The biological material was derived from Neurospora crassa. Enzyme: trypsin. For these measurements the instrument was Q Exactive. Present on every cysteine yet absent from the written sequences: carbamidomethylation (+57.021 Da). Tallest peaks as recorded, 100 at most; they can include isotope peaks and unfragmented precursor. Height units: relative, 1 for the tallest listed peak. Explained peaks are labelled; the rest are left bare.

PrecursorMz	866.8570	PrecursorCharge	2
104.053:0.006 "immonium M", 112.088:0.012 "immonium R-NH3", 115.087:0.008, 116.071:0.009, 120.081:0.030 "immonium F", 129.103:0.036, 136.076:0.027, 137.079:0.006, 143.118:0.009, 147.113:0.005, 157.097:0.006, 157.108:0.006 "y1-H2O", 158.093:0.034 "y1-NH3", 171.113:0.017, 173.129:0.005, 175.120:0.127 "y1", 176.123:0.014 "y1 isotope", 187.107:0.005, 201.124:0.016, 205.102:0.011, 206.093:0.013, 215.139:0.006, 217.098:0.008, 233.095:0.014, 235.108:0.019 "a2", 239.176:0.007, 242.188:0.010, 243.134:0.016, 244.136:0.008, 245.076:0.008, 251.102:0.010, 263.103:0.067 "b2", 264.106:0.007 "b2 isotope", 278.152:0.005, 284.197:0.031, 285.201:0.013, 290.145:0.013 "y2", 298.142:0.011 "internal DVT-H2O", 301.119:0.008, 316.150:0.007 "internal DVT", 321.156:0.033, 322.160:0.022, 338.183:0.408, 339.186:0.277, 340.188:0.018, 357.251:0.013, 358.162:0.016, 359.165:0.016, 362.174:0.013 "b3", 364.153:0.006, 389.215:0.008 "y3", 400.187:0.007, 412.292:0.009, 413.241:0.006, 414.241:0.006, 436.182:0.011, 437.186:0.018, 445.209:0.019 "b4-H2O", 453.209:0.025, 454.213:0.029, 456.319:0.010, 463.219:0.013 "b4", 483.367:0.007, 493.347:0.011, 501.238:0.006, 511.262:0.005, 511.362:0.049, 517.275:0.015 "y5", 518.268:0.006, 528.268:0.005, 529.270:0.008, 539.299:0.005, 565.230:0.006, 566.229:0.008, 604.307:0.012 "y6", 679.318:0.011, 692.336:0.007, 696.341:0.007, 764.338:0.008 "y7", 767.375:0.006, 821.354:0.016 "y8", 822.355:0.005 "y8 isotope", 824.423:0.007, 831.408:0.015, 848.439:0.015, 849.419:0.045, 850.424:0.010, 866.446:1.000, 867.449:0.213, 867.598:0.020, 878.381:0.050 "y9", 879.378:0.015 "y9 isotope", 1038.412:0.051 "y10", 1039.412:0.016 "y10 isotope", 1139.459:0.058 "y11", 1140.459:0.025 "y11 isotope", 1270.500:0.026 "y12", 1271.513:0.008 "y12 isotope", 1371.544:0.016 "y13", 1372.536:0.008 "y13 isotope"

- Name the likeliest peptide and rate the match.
  FDVTMTCGGCSGAVDR (prob. 99%)

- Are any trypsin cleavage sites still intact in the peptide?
  Missed cleavages: none.

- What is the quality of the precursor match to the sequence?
  Compared with the calculated m/z (866.8580), the error amounts to -1.2 ppm.